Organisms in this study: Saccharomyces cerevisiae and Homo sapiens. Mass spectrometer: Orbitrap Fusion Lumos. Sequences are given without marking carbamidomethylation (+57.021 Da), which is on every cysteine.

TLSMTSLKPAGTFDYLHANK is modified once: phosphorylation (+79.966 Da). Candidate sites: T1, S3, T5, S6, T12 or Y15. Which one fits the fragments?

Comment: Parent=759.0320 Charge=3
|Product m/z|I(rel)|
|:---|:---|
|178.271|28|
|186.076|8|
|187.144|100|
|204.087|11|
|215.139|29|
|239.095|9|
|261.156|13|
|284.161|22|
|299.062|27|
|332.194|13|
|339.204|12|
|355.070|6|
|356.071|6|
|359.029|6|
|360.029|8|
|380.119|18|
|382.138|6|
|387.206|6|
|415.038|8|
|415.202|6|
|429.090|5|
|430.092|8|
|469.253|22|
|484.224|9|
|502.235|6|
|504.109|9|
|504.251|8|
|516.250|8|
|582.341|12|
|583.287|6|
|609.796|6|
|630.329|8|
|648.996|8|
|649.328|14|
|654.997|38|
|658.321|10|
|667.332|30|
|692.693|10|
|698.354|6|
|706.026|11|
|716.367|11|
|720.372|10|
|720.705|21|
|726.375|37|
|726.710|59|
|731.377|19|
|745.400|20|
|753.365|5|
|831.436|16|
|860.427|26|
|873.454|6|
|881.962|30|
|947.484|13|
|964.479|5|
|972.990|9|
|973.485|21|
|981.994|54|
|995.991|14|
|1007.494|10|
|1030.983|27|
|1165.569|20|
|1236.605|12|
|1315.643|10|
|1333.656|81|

Looking at b2 at 215.139 and y18 2+ at 1030.983, the match is with S3, not with T1. When tested against b3 at 382.138, y16 2+ at 881.962 and y17 2+ at 947.484, the placement at S3 holds and the placement at T5 does not. There is a fit between y15 2+ at 831.436, y16 2+ at 881.962 and y17 2+ at 947.484 and S3, and none between y15 2+ at 831.436, y16 2+ at 881.962 and y17 2+ at 947.484 and S6. The modified residue is S3: TLS[+79.9663]MTSLKPAGTFDYLHANK.

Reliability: confident
Marked peaks:
- a2, 187.144
- y12, 1333.656
- prec-H3PO4 3+ M+1, 726.710
- y18-H3PO4 2+, 981.994
- prec-H3PO4 3+, 726.375
- y12 2+, 667.332
- y16 2+, 881.962
- b2, 215.139
- y18 2+, 1030.983
- y7, 860.427
- b3-H3PO4, 284.161
- y4, 469.253
- y10, 1165.569
- y6, 745.400
- y13 2+, 731.377
- y15 2+, 831.436
- y17 2+, 947.484
- y3, 332.194
- y2, 261.156
- y11, 1236.605
- y5, 582.341
- b7-H3PO4, 716.367
- y12-H2O 2+, 658.321
- y8, 1007.494
- y12-H2O, 1315.643
- y8 2+, 504.251
- b5-H3PO4, 516.250
- y10 2+, 583.287
- y11-H2O 2+, 609.796
- b3, 382.138
- b4-H3PO4, 415.202
- y16-NH3 2+, 873.454
- prec-NH3 3+, 753.365